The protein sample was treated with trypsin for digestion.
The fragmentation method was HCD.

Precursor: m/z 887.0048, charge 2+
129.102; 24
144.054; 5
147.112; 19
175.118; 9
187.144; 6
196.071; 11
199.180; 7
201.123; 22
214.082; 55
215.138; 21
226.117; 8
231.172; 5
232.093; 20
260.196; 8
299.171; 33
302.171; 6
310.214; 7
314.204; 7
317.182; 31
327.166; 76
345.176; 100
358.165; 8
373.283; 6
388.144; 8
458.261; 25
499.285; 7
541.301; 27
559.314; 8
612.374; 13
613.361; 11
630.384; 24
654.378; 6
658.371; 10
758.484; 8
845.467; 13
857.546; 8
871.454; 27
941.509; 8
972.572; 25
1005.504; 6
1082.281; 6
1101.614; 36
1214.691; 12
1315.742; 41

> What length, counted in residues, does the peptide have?
It contains 15 residues.

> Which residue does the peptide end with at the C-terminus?
That is lysine (K).

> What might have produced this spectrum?
[+43.0058]-TSLLTLEDVKQELIK [almost certain, 99%]

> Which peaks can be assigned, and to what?
y(1) at 147.112, y(2) at 260.196, y(3) at 373.283, y(5) at 630.384, y(6) at 758.484, y(7) at 857.546, y(8) at 972.572, y(9) at 1101.614, y(10) at 1214.691, y(11) at 1315.742, y(11)^2 at 658.371, b(2) at 232.093, b(3) at 345.176, b(4) at 458.261, b(5) at 559.314, y(1)-H2O at 129.102, y(5)-H2O at 612.374, y(5)-NH3 at 613.361, b(2)-H2O at 214.082, b(3)-H2O at 327.166, b(5)-H2O at 541.301, b(6)-H2O at 654.378, a(3) at 317.182, int. LT-CO at 187.144, int. SL at 201.123, int. LT at 215.138, int. SLL at 314.204, int. KQEL at 499.285

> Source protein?
ATP-dependent RNA helicase DHX29 (DHX29, Q7Z478), residues 1169 to 1183.

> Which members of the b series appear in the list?
b2, b3, b4 and b5.

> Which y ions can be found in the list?
y1, y2, y3, y5, y6, y7, y8, y9, y10 and y11.